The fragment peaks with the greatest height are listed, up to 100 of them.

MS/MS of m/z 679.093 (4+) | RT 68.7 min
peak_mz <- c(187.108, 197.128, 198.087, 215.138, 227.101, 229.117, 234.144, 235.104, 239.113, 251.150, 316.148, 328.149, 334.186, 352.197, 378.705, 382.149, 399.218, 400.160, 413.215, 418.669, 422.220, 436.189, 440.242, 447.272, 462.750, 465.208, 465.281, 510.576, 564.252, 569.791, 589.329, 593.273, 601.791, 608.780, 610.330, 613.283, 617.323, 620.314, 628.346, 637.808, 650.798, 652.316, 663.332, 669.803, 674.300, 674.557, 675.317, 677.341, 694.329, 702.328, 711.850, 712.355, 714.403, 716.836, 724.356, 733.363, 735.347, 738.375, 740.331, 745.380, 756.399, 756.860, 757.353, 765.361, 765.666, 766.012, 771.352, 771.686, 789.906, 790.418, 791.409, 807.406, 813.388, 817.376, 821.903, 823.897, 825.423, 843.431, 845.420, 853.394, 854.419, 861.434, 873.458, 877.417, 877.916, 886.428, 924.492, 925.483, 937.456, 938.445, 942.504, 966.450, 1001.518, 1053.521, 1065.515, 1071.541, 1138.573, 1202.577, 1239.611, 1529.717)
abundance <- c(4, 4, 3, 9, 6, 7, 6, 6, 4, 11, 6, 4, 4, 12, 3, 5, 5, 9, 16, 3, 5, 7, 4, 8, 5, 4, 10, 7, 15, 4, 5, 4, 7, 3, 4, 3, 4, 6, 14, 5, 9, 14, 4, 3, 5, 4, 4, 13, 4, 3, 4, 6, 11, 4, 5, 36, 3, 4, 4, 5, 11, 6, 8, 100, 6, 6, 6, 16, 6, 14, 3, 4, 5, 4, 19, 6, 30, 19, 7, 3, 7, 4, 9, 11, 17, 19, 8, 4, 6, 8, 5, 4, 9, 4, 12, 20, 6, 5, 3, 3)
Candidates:
1) LHTIYQSVELPETHQM(+15.99)LLQTC(+57.02)R	very high, 99%
Elemental formula: C117H189N33O37S2
Cleavages seen: 17 of 21
Source protein: Short-chain specific acyl-CoA dehydrogenase, mitochondrial (ACADS, P16219)
Protein positions: 25-46
Species: Homo sapiens
Neutral mass: 2712.343 Da
Stretches of unproven order: L1-H2, Q19-R22
Explained peaks:
ion	m/z
y12^2	765.36
y12-CH4SO^2	733.36
b7-H2O	825.42
b9	1071.54
b7	843.43
y13^2	821.90
y14^2	886.43
y14-NH3^2	877.92
b7-H2O^2	413.22
y4	564.25
b5	628.35
y6	790.42
y10^2	652.32
y5	677.34
y8	1065.52
b3	352.20
b6	756.40
y14-H2O^2	877.42
b2	251.15
b4	465.28
internal-TI	215.14
y7-CH4SO	873.46
y8-CH4SO	1001.52
b8-H2O	924.49
b4-H2O	447.27
y9^2	601.79
internal-VE	229.12
y12^3	510.58
y7	937.46
y13-CH4SO^2	789.91
internal-SVE	316.15
internal-PE	227.10
y10-CH4SO^2	620.31
y9-CH4SO	1138.57
b8	942.50
y13-NH3^2	813.39
y9	1202.58
b8-H2O^2	462.75
b7^2	422.22
internal-SV	187.11
internal-HT	239.11
y9-NH3^2	593.27
b3-H2O	334.19
y11^2	716.84
internal-PET	328.15
b8-NH3	925.48
internal-PETH	465.21
y9-CH4SO^2	569.79
internal-TI-H2O	197.13
b5-H2O	610.33
b6^2	378.71
y12	1529.72

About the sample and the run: The biological source of the sample is Homo sapiens. Recorded for this sample: material: colon mucosal biopsy (sigmoid colon); clinical group: healthy; treatment: RNAlater; time: 0 min before stabilization; method: label-free nanoLC-MS/MS, Q Exactive Plus, positive HCD. The peptide ions were fragmented by HCD.